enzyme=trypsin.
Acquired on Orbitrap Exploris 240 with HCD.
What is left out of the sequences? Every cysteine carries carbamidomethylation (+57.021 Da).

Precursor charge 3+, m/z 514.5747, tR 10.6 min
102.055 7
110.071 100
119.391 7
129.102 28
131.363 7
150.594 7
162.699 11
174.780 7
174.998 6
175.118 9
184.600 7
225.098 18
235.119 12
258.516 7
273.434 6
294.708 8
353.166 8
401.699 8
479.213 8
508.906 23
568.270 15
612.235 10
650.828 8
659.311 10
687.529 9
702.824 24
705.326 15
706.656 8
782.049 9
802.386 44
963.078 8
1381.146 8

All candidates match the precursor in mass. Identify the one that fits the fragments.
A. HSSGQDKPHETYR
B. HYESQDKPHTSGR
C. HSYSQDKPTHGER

Answer A: HSSGQDKPHETYR. Ion matches (b and y): 10 for A, 2 for B and 4 for C.

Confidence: almost certain, 99%
Peak labels:
imm E 102.055
imm H 110.071
y_1 175.118
b_2 225.098
int PH 235.119
y_5^2 353.166
y_6^2 401.699
b_9-NH3^2 479.213
parent-NH3^3 508.906
y_4 568.270
b_6 612.235
y_11^2 659.311
y_12^2 702.824
y_5 705.326
y_6 802.386